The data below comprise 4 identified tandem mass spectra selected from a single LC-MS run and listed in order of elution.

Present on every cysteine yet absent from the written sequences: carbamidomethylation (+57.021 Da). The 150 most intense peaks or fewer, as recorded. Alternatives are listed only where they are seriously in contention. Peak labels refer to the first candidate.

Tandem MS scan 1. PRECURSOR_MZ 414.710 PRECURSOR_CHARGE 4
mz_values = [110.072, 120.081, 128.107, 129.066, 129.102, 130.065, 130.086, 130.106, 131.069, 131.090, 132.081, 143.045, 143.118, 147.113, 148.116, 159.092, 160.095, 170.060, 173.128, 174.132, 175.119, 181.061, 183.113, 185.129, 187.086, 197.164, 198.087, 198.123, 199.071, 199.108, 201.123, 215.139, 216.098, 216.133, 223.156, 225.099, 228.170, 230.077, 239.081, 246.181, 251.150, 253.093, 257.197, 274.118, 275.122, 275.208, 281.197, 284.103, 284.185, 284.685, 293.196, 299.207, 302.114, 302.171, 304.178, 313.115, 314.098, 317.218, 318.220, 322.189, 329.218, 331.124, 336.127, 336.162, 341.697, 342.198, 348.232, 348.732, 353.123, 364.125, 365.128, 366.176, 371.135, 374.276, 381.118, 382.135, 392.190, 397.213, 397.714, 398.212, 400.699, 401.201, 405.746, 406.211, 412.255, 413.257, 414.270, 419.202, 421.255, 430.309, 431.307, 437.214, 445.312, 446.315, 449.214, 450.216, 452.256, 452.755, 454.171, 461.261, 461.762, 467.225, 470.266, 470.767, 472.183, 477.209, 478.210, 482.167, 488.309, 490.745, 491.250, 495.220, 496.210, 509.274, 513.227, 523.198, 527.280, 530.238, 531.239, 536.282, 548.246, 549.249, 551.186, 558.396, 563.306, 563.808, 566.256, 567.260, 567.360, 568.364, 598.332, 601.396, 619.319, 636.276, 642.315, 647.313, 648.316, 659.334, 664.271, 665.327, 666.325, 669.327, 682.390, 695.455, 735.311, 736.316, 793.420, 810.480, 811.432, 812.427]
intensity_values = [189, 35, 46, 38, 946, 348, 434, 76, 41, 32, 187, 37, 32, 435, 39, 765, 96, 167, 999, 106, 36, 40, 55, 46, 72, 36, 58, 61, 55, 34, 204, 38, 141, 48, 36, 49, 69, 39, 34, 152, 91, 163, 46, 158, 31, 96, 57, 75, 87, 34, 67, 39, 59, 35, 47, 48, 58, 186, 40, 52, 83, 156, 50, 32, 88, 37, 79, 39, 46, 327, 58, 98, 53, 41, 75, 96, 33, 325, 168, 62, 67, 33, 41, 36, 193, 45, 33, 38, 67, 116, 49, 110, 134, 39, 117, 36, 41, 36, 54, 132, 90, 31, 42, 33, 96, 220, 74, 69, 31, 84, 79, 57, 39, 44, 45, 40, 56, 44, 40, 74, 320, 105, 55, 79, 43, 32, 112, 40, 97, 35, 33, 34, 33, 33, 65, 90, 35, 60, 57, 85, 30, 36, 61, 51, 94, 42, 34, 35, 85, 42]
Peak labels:
- y1 +K, 147.11
- y2 +V, 246.18
- y3 +A, 317.22
- y5 +HL, 567.36
- y5^2+, 284.19
- y6 +D, 682.39
- y6^2+, 341.70
- y7 +E, 811.43
- b2 +QS, 216.10
- y1-18, 129.10
- y1-17, 130.09
- y2-18, 228.17
- y3-18, 299.21
- y7-18, 793.42
- y7-18^2+, 397.21
- y8-17^2+, 490.75
- b2-18, 198.09
- b2-17, 199.07
- internal SLT, 302.17
- internal HLA, 322.19
- internal EDH-18, 364.13
- internal DHL, 366.18
- internal EDH, 382.14
- internal HLAV, 421.26
- internal DHLA, 437.21
- internal EDHL, 495.22
- imm H, 110.07
- imm W, 159.09
- y1-18 isotope, 130.11
- y1-17 isotope, 131.09
- y1 isotope, 148.12
- imm W isotope, 160.10
- y5^2+ isotope, 284.69
- y3 isotope, 318.22
- y6^2+ isotope, 342.20
- internal EDH-18 isotope, 365.13
- y7-18^2+ isotope, 397.71
- y7-18^2+ 2nd isotope, 398.21
- y8-17^2+ isotope, 491.25
- y5 isotope, 568.36
Proposed peptides:
1. QSLTNNWEDHLAVK picked at isotope +1 | 90%
PTMs: none
Molecular formula: C72H111N21O24
Calculated monoisotopic mass: 1653.8111 Da
Matched intensity: 41%
Precursor neutral mass: 1654.811 Da (M+1 peak)

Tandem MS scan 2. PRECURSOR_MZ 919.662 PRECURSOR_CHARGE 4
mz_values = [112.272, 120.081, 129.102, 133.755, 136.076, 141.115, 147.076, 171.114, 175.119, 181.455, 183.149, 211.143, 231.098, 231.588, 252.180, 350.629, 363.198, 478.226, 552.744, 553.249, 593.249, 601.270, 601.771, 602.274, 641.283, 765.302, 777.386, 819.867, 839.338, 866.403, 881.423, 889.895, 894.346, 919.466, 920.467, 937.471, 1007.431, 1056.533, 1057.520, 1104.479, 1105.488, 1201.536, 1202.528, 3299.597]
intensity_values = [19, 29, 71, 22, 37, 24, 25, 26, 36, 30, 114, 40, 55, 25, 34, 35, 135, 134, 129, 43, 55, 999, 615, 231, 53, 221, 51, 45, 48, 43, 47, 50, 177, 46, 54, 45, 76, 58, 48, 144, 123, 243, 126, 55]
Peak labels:
- y1 +R, 175.12
- y3 +TS, 363.20
- y4 +D, 478.23
- y5 +D, 593.25
- y7 +GD, 765.30
- y8 +E, 894.35
- y9 +L, 1007.43
- y10 +P, 1104.48
- y10^2+, 552.74
- y11 +P, 1201.54
- y11^2+, 601.27
- b10, 1056.53
- internal LG, 171.11
- internal PL-28, 183.15
- internal PL, 211.14
- internal TE, 231.10
- y10^2+ isotope, 553.25
- y11^2+ isotope, 601.77
- y11^2+ 2nd isotope, 602.27
- y10 isotope, 1105.49
Proposed peptides:
1. KLGLGIDEDDPTADDTSAAVTEEMPPLEGDDDTSR | 90%
PTMs: none
Molecular formula: C150H239N39O66S
Calculated monoisotopic mass: 3674.6265 Da
Matched intensity: 78%
Precursor neutral mass: 3674.619 Da

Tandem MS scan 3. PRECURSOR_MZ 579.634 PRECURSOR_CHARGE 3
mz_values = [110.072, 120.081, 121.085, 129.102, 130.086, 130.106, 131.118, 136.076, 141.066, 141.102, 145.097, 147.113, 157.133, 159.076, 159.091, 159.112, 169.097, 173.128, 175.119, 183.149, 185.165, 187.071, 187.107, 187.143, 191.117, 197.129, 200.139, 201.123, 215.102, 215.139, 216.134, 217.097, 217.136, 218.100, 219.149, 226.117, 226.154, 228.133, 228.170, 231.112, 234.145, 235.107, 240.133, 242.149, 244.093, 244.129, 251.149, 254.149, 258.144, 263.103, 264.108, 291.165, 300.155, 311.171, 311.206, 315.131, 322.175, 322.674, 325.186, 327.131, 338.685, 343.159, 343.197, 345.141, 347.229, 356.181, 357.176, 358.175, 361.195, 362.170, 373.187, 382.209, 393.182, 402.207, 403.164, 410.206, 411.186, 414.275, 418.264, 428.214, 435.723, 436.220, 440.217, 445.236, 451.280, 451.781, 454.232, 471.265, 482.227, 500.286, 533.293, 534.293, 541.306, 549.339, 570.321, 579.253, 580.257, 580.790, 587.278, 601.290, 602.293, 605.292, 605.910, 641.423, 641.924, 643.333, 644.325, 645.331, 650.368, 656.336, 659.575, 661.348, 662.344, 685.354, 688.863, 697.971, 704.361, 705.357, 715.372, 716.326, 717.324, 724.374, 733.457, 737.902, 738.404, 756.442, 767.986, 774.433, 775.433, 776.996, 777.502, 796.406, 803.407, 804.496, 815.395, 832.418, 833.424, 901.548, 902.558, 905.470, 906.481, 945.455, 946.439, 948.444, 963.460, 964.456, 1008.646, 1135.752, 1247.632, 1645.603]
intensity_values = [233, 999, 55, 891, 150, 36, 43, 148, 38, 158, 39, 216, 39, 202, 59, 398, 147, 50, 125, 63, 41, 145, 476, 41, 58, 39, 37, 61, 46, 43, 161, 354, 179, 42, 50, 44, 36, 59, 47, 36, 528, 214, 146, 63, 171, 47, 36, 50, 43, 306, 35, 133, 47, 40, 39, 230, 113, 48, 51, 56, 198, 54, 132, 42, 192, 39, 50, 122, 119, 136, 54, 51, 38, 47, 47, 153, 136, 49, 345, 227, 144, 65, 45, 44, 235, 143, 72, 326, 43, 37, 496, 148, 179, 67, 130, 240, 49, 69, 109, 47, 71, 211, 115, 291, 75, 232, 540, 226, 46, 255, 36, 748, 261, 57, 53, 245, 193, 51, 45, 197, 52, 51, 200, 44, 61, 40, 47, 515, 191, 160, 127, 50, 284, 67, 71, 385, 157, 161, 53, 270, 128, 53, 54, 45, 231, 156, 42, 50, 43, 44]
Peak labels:
- y1 +K, 147.11
- y2 +S, 234.15
- y3 +I, 347.23
- y4 +A, 418.26
- y5 +D, 533.29
- y6 +Q, 661.35
- y7 +L, 774.43
- y8 +M, 905.47
- y11 +DVQ, 1247.63
- y13^2+ +VK, 737.90
- b2 +FD, 263.10
- b3 +V, 362.17
- b5 +KD, 605.29
- b6 +V, 704.36
- b7 +Q, 832.42
- b8 +M, 963.46
- y1-18, 129.10
- y1-17, 130.09
- y2-18, 216.13
- y4-17^2+, 201.12
- y5-18^2+, 258.14
- y6-17, 644.33
- y6-18^2+, 322.18
- b5-18, 587.28
- b7-17, 815.40
- b8-18, 945.46
- b8-17, 946.44
- a2, 235.11
- internal DA-28, 159.08
- internal DA, 187.07
- internal DV-28, 187.11
- internal VQ-28, 200.14
- internal DV, 215.10
- internal VQ, 228.13
- internal VK, 228.17
- internal LQ, 242.15
- internal QD, 244.09
- internal KD, 244.13
- internal DAI, 300.16
- internal QDA, 315.13
- internal DVQ, 343.16
- internal DVK, 343.20
- internal LQD, 357.18
- internal QML, 373.19
- internal LQDA, 428.21
- imm F, 120.08
- imm F isotope, 121.09
- y1-18 isotope, 130.11
- b2 isotope, 264.11
- y6-18^2+ isotope, 322.67
- y5 isotope, 534.29
- y6-17 isotope, 645.33
- y13^2+ isotope, 738.40
- y7 isotope, 775.43
- b7 isotope, 833.42
- y8 isotope, 906.48
- b8 isotope, 964.46
Proposed peptides:
1. FDVKDVQMLQDAISK | 99%
PTMs: none
Molecular formula: C76H125N19O25S
Calculated monoisotopic mass: 1735.8815 Da
Matched intensity: 55%
Precursor neutral mass: 1735.880 Da

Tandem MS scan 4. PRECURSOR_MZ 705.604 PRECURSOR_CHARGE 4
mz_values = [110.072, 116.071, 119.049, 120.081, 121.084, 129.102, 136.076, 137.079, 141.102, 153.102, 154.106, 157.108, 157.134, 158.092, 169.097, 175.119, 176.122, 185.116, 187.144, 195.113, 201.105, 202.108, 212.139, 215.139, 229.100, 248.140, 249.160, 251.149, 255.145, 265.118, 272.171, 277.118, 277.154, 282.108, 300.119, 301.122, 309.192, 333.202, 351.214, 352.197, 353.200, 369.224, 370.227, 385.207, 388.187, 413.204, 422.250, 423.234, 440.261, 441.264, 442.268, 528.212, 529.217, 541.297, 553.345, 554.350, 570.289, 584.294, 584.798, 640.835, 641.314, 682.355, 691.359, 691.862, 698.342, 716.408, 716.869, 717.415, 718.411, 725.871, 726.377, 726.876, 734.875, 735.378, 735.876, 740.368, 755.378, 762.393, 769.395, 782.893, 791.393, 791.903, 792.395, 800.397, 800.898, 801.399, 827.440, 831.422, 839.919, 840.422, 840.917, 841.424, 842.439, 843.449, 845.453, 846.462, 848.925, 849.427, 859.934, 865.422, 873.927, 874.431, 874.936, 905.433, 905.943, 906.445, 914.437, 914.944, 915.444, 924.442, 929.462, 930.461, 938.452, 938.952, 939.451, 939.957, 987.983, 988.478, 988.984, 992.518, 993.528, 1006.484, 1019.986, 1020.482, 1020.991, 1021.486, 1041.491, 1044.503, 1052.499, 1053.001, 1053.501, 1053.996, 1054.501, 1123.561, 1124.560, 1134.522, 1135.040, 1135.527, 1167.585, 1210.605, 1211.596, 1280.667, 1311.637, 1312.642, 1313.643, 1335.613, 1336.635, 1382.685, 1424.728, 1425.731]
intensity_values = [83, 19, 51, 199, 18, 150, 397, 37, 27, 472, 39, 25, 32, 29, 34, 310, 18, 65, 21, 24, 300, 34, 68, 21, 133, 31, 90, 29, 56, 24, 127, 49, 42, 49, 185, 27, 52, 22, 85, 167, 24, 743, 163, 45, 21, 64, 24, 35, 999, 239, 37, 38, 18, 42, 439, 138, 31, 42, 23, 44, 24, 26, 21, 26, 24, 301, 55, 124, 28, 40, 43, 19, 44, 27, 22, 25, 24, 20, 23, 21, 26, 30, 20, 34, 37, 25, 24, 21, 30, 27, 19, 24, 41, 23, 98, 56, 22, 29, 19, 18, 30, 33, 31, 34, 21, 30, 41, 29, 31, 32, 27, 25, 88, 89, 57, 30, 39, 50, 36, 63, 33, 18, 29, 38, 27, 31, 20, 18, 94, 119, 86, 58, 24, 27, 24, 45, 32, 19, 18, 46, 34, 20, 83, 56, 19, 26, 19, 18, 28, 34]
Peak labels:
- y1 +R, 175.12
- y2 +P, 272.17
- y3 +P, 369.22
- y3^2+, 185.12
- y4 +A, 440.26
- y5 +L, 553.35
- y6 +Y, 716.41
- y7 +E, 845.45
- y7^2+, 423.23
- y8 +F, 992.52
- y9 +M, 1123.56
- y10 +S, 1210.61
- y11 +T, 1311.64
- y12 +L, 1424.73
- b2 +PM, 229.10
- b5 +PSD, 528.21
- b7 +LK, 769.40
- b13^2+, 698.34
- b16^2+ +LTS, 848.93
- b17^2+ +M, 914.44
- b18^2+ +F, 987.98
- b19^2+ +E, 1052.50
- y1-18, 157.11
- y1-17, 158.09
- y2-17, 255.15
- y3-18, 351.21
- y3-17, 352.20
- y4-18, 422.25
- y7-18, 827.44
- b11-18^2+, 570.29
- b16-18^2+, 839.92
- b17-18^2+, 905.43
- a2, 201.11
- internal AP-28, 141.10
- internal AP, 169.10
- internal LT-28, 187.14
- internal PP, 195.11
- internal LT, 215.14
- internal YL-28, 249.16
- internal HL, 251.15
- internal FE, 277.12
- internal YL, 277.15
- internal PSD-18, 282.11
- internal PSD, 300.12
- internal PSDL, 413.20
- internal PSDLK, 541.30
- imm H, 110.07
- imm F, 120.08
- imm Y, 136.08
- imm F isotope, 121.08
- imm Y isotope, 137.08
- y1 isotope, 176.12
- a2 isotope, 202.11
- internal PSD isotope, 301.12
- y3-17 isotope, 353.20
- y3 isotope, 370.23
- y4 isotope, 441.26
- y4 2nd isotope, 442.27
- b5 isotope, 529.22
- y5 isotope, 554.35
- y6 isotope, 717.42
- b16-18^2+ isotope, 840.42
- b16-18^2+ 2nd isotope, 840.92
- b16-18^2+ 3rd isotope, 841.42
- y7 isotope, 846.46
- b16^2+ isotope, 849.43
- b17^2+ isotope, 914.94
- b17^2+ 2nd isotope, 915.44
- b18^2+ isotope, 988.48
- b18^2+ 2nd isotope, 988.98
- y8 isotope, 993.53
- b19^2+ isotope, 1053.00
- b19^2+ 2nd isotope, 1053.50
- b19^2+ 3rd isotope, 1054.00
- y9 isotope, 1124.56
- y11 isotope, 1312.64
- y11 2nd isotope, 1313.64
- y12 isotope, 1425.73
Proposed peptides:
1. PMPSDLKGMLSTHLTSMFEYLAPPR | 99%
PTMs: none
Molecular formula: C126H199N31O36S3
Calculated monoisotopic mass: 2818.3856 Da
Matched intensity: 73%
Precursor neutral mass: 2818.387 Da

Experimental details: Organism(s): Homo sapiens. The peptide ions were fragmented by HCD.